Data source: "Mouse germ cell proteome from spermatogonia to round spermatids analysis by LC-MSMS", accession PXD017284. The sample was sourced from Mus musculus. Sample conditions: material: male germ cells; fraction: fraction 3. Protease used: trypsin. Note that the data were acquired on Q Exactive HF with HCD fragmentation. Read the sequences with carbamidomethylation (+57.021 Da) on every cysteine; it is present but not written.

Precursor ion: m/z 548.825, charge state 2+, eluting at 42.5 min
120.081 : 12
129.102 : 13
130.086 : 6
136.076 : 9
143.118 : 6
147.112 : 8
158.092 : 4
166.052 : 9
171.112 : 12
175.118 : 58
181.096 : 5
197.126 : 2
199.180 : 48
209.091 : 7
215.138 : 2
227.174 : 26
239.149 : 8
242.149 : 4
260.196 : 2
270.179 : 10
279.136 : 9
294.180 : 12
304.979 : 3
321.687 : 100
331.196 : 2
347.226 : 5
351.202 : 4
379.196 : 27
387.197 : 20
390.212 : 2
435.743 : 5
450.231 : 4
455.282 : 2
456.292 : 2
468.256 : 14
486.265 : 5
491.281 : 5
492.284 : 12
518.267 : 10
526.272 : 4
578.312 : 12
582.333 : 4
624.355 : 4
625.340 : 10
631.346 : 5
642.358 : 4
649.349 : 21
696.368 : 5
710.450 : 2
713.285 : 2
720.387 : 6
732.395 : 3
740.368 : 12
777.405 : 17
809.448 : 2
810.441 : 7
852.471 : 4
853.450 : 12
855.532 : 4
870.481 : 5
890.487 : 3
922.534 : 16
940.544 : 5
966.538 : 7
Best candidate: ILLDVRPDR (prob. 99%)
Explained intensity: 59%
Cleavages seen: 6 of 8
Protein match: RNA helicase (Ddx43, D3Z6P9)
Location: 411-419
Taxon: Mus musculus
Marked peaks:
158.09 y1-NH3
175.12 y1
199.18 a2
227.17 b2
321.69 y5^2
379.20 y6^2
387.20 y3
435.74 y7^2
455.28 b4
468.26 int. DVRP
492.28 y8^2
526.27 y4-NH3
624.36 y5-H2O
625.34 y5-NH3
642.36 y5
710.45 b6
740.37 y6-NH3
852.47 y7-H2O
853.45 y7-NH3
870.48 y7
922.53 b8
966.54 y8-NH3